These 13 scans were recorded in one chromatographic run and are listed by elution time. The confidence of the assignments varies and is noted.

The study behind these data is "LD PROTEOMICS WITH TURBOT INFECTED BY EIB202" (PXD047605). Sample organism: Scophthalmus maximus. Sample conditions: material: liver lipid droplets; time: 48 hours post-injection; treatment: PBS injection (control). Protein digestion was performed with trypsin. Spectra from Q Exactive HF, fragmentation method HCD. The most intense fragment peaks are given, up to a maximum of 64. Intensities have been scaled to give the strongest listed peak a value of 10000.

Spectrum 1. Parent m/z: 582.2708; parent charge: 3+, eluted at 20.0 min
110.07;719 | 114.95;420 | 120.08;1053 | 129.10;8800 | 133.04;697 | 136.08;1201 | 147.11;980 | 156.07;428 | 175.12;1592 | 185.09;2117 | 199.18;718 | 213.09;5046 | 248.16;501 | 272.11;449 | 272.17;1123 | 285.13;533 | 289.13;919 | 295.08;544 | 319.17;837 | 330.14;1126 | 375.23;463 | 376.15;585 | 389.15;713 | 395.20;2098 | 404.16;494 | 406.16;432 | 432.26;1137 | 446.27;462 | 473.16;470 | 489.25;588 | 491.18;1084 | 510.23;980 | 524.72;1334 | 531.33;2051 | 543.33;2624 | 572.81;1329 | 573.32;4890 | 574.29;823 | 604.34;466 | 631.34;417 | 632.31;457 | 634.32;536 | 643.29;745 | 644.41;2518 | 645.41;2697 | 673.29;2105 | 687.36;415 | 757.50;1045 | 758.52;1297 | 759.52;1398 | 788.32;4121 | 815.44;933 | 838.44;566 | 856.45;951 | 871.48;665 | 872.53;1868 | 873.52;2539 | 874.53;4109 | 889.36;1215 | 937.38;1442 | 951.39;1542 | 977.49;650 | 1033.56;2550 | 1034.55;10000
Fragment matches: 175.12 (y1 +R) | 375.23 (y3 +SL) | 446.27 (y4 +A) | 543.33 (y5 +P) | 272.17 (y5²⁺) | 856.45 (y8 +PDT) | 285.13 (b2 +FH) | 643.29 (b5 +EQT) | 889.36 (b7 +MD) | 838.44 (y8-H2O) | 110.07 (imm(H)) | 120.08 (imm(F))
Leading candidate: FHEQTMDPDTPASLR, probability 90%
Mass error: +1.1 ppm
Share of listed intensity explained: 12%
Order taken from the database: F1-H2, E3-T5, M6-D7, P8-T10, S13-L14

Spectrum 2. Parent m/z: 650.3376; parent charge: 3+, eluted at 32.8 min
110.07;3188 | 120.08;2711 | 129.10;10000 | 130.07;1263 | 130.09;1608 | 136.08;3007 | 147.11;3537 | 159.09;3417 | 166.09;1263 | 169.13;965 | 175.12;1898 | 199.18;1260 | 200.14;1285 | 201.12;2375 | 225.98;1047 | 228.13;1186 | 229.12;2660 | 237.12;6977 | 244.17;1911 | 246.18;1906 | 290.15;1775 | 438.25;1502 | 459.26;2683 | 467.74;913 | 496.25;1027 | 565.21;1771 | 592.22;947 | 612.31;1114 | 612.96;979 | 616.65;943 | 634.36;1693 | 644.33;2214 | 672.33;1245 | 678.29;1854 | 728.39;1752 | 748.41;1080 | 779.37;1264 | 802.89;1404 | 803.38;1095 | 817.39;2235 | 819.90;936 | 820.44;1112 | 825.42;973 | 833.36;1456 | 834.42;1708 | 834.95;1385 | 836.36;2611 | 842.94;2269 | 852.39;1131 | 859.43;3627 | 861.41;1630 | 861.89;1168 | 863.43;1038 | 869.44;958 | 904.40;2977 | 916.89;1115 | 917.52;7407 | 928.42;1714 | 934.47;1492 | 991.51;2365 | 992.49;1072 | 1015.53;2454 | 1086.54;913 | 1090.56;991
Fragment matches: 147.11 (y1 +K) | 244.17 (y2 +P) | 728.39 (y6) | 859.43 (y7 +M) | 1015.53 (y9 +GV) | 438.25 (b4) | 634.36 (b6 +PV) | 748.41 (b7 +N) | 863.43 (b8 +N[Deamidated]) | 934.47 (b9 +A) | 467.74 (b9²⁺) | 991.51 (b10 +G) | 496.25 (b10²⁺) | 1090.56 (b11 +V) | 129.10 (y1-H2O) | 130.09 (y1-NH3) | 644.33 (p-H2O³⁺) | 228.13 (AGV internal)
Leading candidate: RPPSPVNN[Deamidated]AGVMEQLNPK, probability 95%
Mass error: +3.8 ppm
Share of listed intensity explained: 32%
Order taken from the database: R1-S4, P5-V6, E13-N16

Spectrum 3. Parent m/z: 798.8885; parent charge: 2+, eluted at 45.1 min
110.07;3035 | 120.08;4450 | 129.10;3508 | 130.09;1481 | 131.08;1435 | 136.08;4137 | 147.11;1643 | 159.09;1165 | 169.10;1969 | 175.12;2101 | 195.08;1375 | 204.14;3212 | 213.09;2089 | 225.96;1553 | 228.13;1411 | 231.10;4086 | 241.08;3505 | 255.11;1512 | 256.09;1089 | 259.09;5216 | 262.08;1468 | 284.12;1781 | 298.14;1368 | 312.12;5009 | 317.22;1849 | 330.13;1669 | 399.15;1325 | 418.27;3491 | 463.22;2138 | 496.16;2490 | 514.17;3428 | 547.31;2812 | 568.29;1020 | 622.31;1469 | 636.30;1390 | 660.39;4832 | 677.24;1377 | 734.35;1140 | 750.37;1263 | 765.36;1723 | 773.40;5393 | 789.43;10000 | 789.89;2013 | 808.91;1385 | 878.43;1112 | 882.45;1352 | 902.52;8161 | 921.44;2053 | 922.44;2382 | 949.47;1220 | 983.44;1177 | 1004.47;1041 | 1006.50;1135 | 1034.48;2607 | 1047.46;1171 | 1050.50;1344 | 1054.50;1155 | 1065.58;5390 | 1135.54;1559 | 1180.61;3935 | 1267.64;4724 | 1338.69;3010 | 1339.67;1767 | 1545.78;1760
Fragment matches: no ion series assigned
Leading candidate: unidentified

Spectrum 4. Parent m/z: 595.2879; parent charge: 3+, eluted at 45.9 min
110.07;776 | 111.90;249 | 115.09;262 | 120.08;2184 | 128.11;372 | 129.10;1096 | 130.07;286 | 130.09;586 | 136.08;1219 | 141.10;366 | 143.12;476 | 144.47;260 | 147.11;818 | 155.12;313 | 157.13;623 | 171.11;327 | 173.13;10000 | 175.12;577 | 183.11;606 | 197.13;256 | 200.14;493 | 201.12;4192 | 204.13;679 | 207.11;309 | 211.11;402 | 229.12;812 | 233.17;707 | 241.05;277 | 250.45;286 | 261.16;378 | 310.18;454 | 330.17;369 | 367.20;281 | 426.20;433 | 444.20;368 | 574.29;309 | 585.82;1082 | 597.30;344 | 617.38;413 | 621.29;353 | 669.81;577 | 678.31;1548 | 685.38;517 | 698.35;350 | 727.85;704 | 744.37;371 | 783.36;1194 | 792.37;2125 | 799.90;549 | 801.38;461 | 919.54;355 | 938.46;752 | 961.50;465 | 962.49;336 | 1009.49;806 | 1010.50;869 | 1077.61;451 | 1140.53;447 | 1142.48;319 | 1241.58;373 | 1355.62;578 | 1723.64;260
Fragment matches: 147.11 (y1 +K) | 310.18 (y2 +Y) | 597.30 (y4 +WT) | 744.37 (y5 +F) | 938.46 (y6 +H[Carbamidomethyl]) | 1009.49 (y7 +A) | 1140.53 (y8 +M) | 1241.58 (y9 +T) | 621.29 (y9²⁺) | 1355.62 (y10 +N) | 678.31 (y10²⁺) | 727.85 (y11²⁺ +V) | 792.37 (y12²⁺ +E) | 201.12 (b2 +TV) | 330.17 (b3 +E) | 129.10 (y1-H2O) | 130.09 (y1-NH3) | 669.81 (y10-NH3²⁺) | 783.36 (y12-H2O²⁺) | 183.11 (b2-H2O) | 173.13 (a2) | 211.11 (VE-H2O internal) | 229.12 (VE internal) | 110.07 (imm(H)) | 120.08 (imm(F)) | 136.08 (imm(Y)) | 1010.50 (y7+i)
Leading candidate: TVEVNTMAH[Carbamidomethyl]FWTYK, probability 75%

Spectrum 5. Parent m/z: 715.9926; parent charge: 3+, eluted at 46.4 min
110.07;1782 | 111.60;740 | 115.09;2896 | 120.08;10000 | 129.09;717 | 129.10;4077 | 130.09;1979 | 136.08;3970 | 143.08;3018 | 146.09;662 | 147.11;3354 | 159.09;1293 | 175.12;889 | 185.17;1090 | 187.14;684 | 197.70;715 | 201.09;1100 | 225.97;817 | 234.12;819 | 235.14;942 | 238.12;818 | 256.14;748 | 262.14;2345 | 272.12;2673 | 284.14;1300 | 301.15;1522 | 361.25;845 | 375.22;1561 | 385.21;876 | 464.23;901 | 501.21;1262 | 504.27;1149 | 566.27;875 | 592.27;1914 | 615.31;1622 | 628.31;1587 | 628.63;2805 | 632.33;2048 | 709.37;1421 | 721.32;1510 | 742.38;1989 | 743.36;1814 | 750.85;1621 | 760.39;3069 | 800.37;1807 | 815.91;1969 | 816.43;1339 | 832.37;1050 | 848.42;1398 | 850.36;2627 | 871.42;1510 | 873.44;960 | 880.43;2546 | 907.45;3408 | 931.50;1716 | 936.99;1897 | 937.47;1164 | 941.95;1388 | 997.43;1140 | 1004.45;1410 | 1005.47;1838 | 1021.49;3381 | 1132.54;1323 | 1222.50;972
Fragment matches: 147.11 (y1 +K) | 262.14 (y2 +D) | 375.22 (y3 +L) | 504.27 (y4 +E) | 632.33 (y5 +Q) | 760.39 (y6 +Q) | 907.45 (y7 +F) | 1021.49 (y8 +N) | 301.15 (b2 +[Carbamidomethyl]-DK) | 721.32 (b5 +YQE) | 850.36 (b6 +E) | 997.43 (b7 +F) | 129.10 (y1-H2O) | 130.09 (y1-NH3) | 743.36 (y6-NH3) | 566.27 (y9-H2O²⁺) | 1222.50 (b9-NH3) | 120.08 (imm(F)) | 136.08 (imm(Y))
Leading candidate: [Carbamidomethyl]-DKYQEEFQNFQQELDK, probability 65%

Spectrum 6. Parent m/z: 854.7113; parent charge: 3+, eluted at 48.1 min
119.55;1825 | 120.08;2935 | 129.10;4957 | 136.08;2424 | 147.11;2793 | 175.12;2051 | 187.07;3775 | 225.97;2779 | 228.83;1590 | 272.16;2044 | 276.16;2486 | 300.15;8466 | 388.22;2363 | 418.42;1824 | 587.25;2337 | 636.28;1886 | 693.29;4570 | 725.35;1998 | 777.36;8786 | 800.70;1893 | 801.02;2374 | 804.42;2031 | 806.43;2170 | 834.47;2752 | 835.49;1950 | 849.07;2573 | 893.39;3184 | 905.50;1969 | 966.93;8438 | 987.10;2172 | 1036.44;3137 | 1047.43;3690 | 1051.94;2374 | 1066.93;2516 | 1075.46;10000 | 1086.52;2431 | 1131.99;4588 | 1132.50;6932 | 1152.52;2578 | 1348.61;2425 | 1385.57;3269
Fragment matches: 175.12 (y1 +R) | 276.16 (y2 +T) | 1036.44 (y10) | 587.25 (y11²⁺ +H) | 1385.57 (y13 +PN[Deamidated]) | 693.29 (y13²⁺) | 966.93 (y18²⁺) | 1075.46 (y20²⁺ +GC[Carbamidomethyl]) | 1131.99 (y21²⁺ +L) | 187.07 (b2 +GE) | 300.15 (b3 +I) | 777.36 (b7) | 893.39 (b17²⁺) | 1066.93 (y20-NH3²⁺) | 272.16 (a3) | 120.08 (imm(F)) | 1132.50 (y21²⁺+i)
Leading candidate: GEILGC[Carbamidomethyl]FGLTEPN[Deamidated]HGSDPSGMETR, probability 90%
Mass error: -1.6 ppm
Share of listed intensity explained: 58%
Order taken from the database: G1-E2, G5-C6, G8-E11, P12-N13, G15-D17, P18-E22

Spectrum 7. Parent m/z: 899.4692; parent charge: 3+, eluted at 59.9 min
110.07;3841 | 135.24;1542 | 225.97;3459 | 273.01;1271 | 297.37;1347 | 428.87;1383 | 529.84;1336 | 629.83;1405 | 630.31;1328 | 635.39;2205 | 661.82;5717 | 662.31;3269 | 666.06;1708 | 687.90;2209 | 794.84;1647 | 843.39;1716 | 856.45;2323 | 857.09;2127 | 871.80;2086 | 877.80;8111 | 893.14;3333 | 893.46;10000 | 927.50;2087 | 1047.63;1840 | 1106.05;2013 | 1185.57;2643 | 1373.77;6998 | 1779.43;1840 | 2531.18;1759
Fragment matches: 635.39 (y5) | 1047.63 (y9) | 1373.77 (y12 +PTQ) | 843.39 (b8) | 1185.57 (b12) | 661.82 (b13²⁺ +H) | 893.14 (p-H2O³⁺) | 893.46 (p-NH3³⁺) | 110.07 (imm(H))
Leading candidate: KPM[Oxidation]INAGDGVGEHPTQALLDVFTIR selected as M+1, probability 55%

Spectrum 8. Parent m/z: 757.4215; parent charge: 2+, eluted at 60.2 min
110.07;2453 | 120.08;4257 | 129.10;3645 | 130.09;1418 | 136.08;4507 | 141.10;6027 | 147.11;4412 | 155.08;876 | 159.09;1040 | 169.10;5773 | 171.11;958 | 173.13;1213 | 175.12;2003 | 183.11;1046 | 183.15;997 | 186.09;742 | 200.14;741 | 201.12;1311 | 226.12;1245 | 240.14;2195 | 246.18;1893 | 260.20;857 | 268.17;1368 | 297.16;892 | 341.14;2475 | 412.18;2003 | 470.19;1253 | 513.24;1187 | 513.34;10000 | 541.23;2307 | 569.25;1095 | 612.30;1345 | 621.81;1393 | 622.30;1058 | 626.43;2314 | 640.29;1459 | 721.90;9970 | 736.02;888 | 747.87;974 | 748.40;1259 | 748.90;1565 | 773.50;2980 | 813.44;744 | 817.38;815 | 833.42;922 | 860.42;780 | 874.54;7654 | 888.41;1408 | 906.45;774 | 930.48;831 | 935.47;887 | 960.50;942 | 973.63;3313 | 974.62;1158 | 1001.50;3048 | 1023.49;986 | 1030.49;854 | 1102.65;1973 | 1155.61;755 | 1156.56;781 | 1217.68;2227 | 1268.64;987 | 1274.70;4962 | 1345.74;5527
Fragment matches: 147.11 (y1 +K) | 246.18 (y2 +V) | 513.34 (y5 +PGL) | 626.43 (y6 +L) | 773.50 (y7 +F) | 874.54 (y8 +T) | 1102.65 (y10 +EV) | 1217.68 (y11 +D) | 1274.70 (y12 +G) | 1345.74 (y13 +A) | 721.90 (y14²⁺ +P) | 169.10 (b2 +AP) | 240.14 (b3 +A) | 297.16 (b4 +G) | 412.18 (b5 +D) | 541.23 (b6 +E) | 640.29 (b7 +V) | 888.41 (b9 +TF) | 1001.50 (b10 +L) | 1268.64 (b13 +PGL) | 129.10 (y1-H2O) | 130.09 (y1-NH3) | 141.10 (a2) | 612.30 (a7) | 860.42 (a9) | 748.40 (p-H2O²⁺) | 748.90 (p-NH3²⁺) | 155.08 (PG internal) | 171.11 (GL internal) | 173.13 (VT-CO internal) | 183.11 (VT-H2O internal) | 201.12 (VT internal) | 226.12 (PAG internal) | 268.17 (LPG internal) | 470.19 (PAGDE internal) | 120.08 (imm(F))
Leading candidate: APAGDEVTFLPGLVK, probability 99%
Mass error: +6.4 ppm
Share of listed intensity explained: 74%
Termini: one end was not made by the enzyme
Order taken from the database: P11-L13

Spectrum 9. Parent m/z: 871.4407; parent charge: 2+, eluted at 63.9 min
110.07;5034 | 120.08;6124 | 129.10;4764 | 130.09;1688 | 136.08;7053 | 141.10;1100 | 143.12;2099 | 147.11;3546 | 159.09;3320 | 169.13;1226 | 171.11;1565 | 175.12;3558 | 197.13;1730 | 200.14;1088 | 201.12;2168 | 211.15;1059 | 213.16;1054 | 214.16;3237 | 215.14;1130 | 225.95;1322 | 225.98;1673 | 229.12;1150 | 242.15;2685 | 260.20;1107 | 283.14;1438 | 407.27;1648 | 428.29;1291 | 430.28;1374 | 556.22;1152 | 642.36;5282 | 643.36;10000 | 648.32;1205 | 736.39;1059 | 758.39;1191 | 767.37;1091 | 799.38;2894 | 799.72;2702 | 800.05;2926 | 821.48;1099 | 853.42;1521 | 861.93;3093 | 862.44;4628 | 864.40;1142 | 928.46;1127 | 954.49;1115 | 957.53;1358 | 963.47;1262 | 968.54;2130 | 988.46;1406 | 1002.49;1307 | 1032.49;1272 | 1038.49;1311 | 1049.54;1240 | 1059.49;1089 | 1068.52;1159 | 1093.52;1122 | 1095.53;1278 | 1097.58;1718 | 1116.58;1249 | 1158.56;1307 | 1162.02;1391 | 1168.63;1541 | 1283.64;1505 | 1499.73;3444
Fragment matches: 147.11 (y1 +K) | 260.20 (y2 +L) | 407.27 (y3 +F) | 821.48 (y7) | 968.54 (y8 +F) | 1097.58 (y9 +E) | 1168.63 (y10 +A) | 1283.64 (y11 +D) | 1499.73 (y13 +SE) | 242.15 (b2 +QL) | 129.10 (y1-H2O) | 130.09 (y1-NH3) | 556.22 (b5-NH3) | 214.16 (a2) | 861.93 (p-H2O²⁺) | 120.08 (imm(F)) | 862.44 (p-H2O²⁺+i)
Leading candidate: QLSEDAEFSEVVFLK selected as M+1, probability 99%
Share of listed intensity explained: 33%
Order taken from the database: Q1-L2, S3-E4, S9-V12

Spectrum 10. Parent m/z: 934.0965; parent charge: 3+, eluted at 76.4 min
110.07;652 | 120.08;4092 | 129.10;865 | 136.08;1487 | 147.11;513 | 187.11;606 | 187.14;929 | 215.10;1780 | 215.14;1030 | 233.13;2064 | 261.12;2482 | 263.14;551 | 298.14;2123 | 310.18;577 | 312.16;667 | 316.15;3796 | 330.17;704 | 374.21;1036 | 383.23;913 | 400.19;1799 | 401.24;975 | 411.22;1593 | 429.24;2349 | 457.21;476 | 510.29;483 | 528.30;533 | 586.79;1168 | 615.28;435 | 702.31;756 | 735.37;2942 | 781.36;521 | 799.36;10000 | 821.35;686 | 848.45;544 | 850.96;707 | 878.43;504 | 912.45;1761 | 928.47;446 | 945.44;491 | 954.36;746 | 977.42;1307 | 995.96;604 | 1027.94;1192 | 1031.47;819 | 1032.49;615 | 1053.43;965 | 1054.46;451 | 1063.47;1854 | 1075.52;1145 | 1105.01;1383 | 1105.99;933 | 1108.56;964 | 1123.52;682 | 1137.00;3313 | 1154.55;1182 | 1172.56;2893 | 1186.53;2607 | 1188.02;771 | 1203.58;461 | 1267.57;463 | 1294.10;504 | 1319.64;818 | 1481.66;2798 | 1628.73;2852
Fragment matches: 147.11 (y1 +K) | 310.18 (y2 +Y) | 457.21 (y3 +M[Oxidation]) | 615.28 (y5 +SA) | 702.31 (y6 +S) | 799.36 (y7 +P) | 400.19 (y7²⁺) | 912.45 (y8 +L) | 1075.52 (y9 +Y) | 1172.56 (y10 +P) | 586.79 (y10²⁺) | 1319.64 (y11 +F) | 977.42 (y16²⁺) | 1027.94 (y17²⁺ +T) | 1063.47 (y18²⁺ +A) | 1137.00 (y19²⁺ +F) | 1186.53 (y20²⁺ +V) | 215.10 (b2 +VD) | 316.15 (b3 +T) | 429.24 (b4 +I) | 528.30 (b5 +V) | 1481.66 (b13) | 1628.73 (b14 +F) | 129.10 (y1-H2O) | 735.37 (y7-CH4SO) | 781.36 (y7-H2O) | 1154.55 (y10-H2O) | 1031.47 (y18-CH4SO²⁺) | 1054.46 (y18-H2O²⁺) | 298.14 (b3-H2O) | 411.22 (b4-H2O) | 510.29 (b5-H2O) | 187.11 (a2) | 401.24 (a4) | 187.14 (TI-CO internal) | 215.14 (TI internal) | 233.13 (PY-CO internal) | 261.12 (PY internal) | 312.16 (DTI-H2O internal) | 330.17 (DTI internal) | 374.21 (PYL internal) | 120.08 (imm(F)) | 136.08 (imm(Y))
Leading candidate: VDTIVFATGYNYDFPYLPSSAM[Oxidation]YK plus a sodium ion in place of a proton (+21.982 Da), site not determined, probability 90%

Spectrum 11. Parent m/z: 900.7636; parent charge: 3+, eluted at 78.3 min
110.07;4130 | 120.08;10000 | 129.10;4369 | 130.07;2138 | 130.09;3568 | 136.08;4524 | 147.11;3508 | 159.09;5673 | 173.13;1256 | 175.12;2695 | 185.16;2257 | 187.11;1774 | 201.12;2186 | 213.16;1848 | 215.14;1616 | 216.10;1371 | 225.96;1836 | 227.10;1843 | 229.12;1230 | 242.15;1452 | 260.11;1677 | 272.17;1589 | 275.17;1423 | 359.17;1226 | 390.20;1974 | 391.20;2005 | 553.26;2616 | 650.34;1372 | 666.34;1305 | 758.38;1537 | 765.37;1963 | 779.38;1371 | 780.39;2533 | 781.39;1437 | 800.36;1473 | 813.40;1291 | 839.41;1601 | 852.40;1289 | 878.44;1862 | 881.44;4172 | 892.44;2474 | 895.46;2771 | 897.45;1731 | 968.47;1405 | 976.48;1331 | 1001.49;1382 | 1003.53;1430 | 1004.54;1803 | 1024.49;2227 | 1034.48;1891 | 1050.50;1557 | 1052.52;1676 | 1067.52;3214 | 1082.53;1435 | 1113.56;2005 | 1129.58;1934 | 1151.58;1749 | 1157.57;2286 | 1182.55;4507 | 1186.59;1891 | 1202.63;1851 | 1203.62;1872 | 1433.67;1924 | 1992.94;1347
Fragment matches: 147.11 (y1 +K) | 275.17 (y2 +Q) | 390.20 (y3 +D) | 553.26 (y4 +Y) | 666.34 (y5 +L) | 780.39 (y6 +N) | 881.44 (y7 +T) | 1067.52 (y8 +W) | 1182.55 (y9 +D) | 213.16 (b2 +LV) | 1003.53 (b9) | 129.10 (y1-H2O) | 130.09 (y1-NH3) | 1050.50 (y8-NH3) | 185.16 (a2) | 359.17 (VMQ internal) | 391.20 (NLY internal) | 120.08 (imm(F)) | 136.08 (imm(Y)) | 159.09 (imm(W))
Leading candidate: LVMQLN[Deamidated]GFVEGSEIDWTNLYDQK, probability 85%
Mass error: -3.7 ppm
Share of listed intensity explained: 45%
Order taken from the database: L1-V2, M3-V9, E10-I14

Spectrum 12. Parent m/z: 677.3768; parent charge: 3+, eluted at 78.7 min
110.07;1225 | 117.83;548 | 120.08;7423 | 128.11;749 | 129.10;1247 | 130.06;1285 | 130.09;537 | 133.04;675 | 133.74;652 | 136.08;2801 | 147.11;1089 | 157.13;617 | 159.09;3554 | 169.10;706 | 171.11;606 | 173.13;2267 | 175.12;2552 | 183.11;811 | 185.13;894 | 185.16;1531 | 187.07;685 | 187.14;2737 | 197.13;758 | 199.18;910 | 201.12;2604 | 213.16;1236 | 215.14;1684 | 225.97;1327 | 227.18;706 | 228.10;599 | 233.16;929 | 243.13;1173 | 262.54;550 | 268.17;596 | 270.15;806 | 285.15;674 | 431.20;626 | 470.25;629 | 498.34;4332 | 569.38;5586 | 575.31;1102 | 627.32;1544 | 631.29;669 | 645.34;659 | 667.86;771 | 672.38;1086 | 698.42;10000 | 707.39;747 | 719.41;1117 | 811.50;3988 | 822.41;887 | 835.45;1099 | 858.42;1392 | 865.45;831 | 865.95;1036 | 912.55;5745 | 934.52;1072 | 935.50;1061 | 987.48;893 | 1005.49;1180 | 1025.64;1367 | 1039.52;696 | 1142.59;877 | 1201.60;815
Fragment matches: 175.12 (y1 +R) | 498.34 (y4 +PLI) | 569.38 (y5 +A) | 698.42 (y6 +E) | 811.50 (y7 +I) | 912.55 (y8 +T) | 1025.64 (y9 +L) | 201.12 (b2 +VT) | 575.31 (b6) | 858.42 (b9 +PEG) | 1005.49 (b10 +F) | 719.41 (y13-H2O²⁺) | 183.11 (b2-H2O) | 270.15 (b3-H2O) | 987.48 (b10-H2O) | 173.13 (a2) | 187.07 (EG internal) | 187.14 (LT-CO internal) | 197.13 (LT-H2O internal) | 199.18 (LI-CO internal) | 215.14 (LT internal) | 227.18 (LI internal) | 243.13 (IE internal) | 431.20 (PEGF internal) | 120.08 (imm(F))
Leading candidate: VTSSLSPEGFLTIEAPLIR, probability 99%
Mass error: -0.5 ppm
Share of listed intensity explained: 61%
Order taken from the database: V1-T2, S3-S6, P7-G9, P16-I18

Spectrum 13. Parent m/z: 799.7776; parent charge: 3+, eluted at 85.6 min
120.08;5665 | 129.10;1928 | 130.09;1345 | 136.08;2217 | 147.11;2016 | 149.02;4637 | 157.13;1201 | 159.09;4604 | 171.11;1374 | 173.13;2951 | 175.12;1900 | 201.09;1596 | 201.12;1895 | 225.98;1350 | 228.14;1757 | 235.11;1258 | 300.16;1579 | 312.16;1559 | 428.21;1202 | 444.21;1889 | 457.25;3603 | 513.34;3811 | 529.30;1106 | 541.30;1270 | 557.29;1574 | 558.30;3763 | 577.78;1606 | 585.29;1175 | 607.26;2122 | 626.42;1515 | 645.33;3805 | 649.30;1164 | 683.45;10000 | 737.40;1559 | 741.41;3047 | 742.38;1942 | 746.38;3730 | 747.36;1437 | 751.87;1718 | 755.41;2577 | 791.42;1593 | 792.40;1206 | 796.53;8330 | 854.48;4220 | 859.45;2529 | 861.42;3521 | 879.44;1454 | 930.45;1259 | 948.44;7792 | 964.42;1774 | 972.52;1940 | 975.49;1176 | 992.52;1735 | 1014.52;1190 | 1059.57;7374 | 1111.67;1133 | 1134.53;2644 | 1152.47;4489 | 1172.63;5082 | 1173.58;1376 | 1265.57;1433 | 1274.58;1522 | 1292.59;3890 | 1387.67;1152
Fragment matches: 147.11 (y1 +K) | 513.34 (y5) | 626.42 (y6 +L) | 683.45 (y7 +G) | 796.53 (y8 +L) | 1111.67 (y11 +DTV) | 755.41 (b9) | 854.48 (b10 +V) | 1014.52 (b11 +C[Carbamidomethyl]) | 129.10 (y1-H2O) | 130.09 (y1-NH3) | 737.40 (b9-H2O) | 157.13 (a2) | 300.16 (ALD internal)
Leading candidate: AIGSGAQGIVC[Carbamidomethyl]SALDTVLGLPVAVK selected as M+1, probability 90%
Share of listed intensity explained: 26%
Order taken from the database: A1-I9, S12-L14, D15-V17, P21-V24